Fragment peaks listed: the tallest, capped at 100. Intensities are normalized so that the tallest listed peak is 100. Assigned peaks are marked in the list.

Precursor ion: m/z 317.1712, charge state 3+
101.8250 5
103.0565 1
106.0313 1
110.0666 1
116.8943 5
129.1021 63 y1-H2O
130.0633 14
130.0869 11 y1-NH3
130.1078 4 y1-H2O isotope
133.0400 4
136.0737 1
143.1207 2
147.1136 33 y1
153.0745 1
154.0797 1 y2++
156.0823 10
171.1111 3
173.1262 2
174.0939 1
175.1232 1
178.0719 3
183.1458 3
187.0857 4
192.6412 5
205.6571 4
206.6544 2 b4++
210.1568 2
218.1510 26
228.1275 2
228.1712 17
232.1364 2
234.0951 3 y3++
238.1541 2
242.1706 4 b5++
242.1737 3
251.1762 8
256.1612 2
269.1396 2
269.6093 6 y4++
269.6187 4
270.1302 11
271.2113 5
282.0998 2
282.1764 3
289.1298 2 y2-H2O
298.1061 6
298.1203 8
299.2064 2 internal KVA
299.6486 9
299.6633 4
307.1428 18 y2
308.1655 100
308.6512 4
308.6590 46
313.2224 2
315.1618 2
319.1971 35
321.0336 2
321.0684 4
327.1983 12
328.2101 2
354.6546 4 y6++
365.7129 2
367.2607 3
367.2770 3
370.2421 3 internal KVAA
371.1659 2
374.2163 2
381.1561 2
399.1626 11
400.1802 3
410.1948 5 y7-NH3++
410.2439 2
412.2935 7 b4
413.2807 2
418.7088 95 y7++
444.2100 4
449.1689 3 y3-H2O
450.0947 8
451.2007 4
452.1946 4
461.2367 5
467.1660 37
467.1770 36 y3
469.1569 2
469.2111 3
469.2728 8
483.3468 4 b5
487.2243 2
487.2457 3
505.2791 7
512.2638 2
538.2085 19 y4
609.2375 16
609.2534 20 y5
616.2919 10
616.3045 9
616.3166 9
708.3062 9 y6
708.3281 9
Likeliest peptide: LKVAAC[+57.0215]C[+57.0215]K
Confidence: confident
Could also be: n/a
Chemical formula: C39H72N12O11S2 | Theoretical neutral mass: 948.4885 Da | Error: +3.4 ppm | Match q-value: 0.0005 | Order not fixed by the main ion series: none

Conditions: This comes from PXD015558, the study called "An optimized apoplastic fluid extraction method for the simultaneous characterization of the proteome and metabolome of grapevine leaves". Organism(s): Vitis vinifera. Apoplastic fluid from vacuum-infiltrated leaves; proteins precipitated with ammonium acetate in methanol, separated by 1D gel into two fractions, in-gel trypsin digestion; nanoLC425 Eksigent coupled to a TripleTOF 6600, search against NCBI Vitis vinifera. Conditions of this sample: material: leaf apoplastic fluid; extract: apoplastic proteins, methanol/ammonium acetate precipitated, in-gel trypsin digest. The protein sample was treated with trypsin for digestion. MS/MS acquired on TripleTOF 6600.